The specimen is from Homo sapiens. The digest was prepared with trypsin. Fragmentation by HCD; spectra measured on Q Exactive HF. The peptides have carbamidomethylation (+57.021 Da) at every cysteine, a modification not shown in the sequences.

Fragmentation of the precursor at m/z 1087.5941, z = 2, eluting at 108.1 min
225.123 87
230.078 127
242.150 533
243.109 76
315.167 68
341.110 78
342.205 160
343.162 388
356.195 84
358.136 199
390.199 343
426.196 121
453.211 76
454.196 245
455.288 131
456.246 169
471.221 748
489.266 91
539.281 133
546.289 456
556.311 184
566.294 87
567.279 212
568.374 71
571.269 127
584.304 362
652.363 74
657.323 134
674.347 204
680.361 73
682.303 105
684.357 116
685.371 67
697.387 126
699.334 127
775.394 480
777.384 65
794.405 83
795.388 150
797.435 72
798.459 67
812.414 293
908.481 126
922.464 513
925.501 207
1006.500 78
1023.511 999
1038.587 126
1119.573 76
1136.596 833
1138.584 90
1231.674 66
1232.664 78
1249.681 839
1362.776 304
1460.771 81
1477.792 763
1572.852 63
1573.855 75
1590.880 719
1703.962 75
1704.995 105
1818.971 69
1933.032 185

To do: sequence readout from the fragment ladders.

Charge 2+ and m/z 1087.5941 put the neutral mass of the precursor at 2173.174 Da.

With water plus a proton (19.018) as the starting point, the y ladder from the C-terminus reads:
y 390.199: +371.181 = an unassigned stretch
y 489.266: +99.067 = V
y 546.289: +57.023 = G
y 674.347: +128.058 = Q
y 775.394: +101.047 = T
y 922.464: +147.070 = F
y 1023.511: +101.047 = T
y 1136.596: +113.085 = L/I
y 1249.681: +113.085 = L/I
y 1362.776: +113.095 = L/I
y 1477.792: +115.016 = D
y 1590.880: +113.088 = L/I
y 1703.962: +113.082 = L/I
y 1818.971: +115.009 = D
y 1933.032: +114.061 = N
What remains between the final y ion and the whole peptide (MH+)? 241.15 = perhaps L/I + Q (order unknown)

The b series goes from the N-terminus, and its starting value is a proton (1.007):
b2 242.150: +241.143 = perhaps L/I + Q (order unknown)
b3 356.195: +114.045 = N
b4 471.221: +115.026 = D
b5 584.304: +113.083 = L/I
b6 697.387: +113.083 = L/I
b7 812.414: +115.027 = D
b8 925.501: +113.087 = L/I
b9 1038.587: +113.086 = L/I

These steps get as far as {241.143}NDLLDLLLTFTQGV{371.181}, leaving the gaps open. Read L as L or I.

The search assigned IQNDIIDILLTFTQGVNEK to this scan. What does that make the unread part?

241.143 Da is IQ, whose residues add up to 241.143.
371.181 Da is NEK, whose residues add up to 371.180.
The peptide's calculated mass is 2173.163 Da.

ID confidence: firm, 99%
Explained peaks: 390.199 -> y3; 489.266 -> y4; 546.289 -> y5; 674.347 -> y6; 775.394 -> y7; 922.464 -> y8; 1023.511 -> y9; 1136.596 -> y10; 1249.681 -> y11; 1362.776 -> y12; 1477.792 -> y13; 1590.880 -> y14; 1703.962 -> y15; 1818.971 -> y16; 1933.032 -> y17; 242.150 -> b2; 356.195 -> b3; 471.221 -> b4; 584.304 -> b5; 697.387 -> b6; 812.414 -> b7; 925.501 -> b8; 1038.587 -> b9; 657.323 -> y6-NH3; 1119.573 -> y10-NH3; 1231.674 -> y11-H2O; 1232.664 -> y11-NH3; 1460.771 -> y13-NH3; 1572.852 -> y14-H2O; 1573.855 -> y14-NH3; 225.123 -> b2-NH3; 453.211 -> b4-H2O; 454.196 -> b4-NH3; 566.294 -> b5-H2O; 567.279 -> b5-NH3; 680.361 -> b6-NH3; 794.405 -> b7-H2O; 795.388 -> b7-NH3; 908.481 -> b8-NH3; 556.311 -> a5; 230.078 -> ND internal; 243.109 -> QN internal; 342.205 -> DII internal; 343.162 -> NDI internal; 358.136 -> QND internal; 455.288 -> IIDI internal; 456.246 -> NDII internal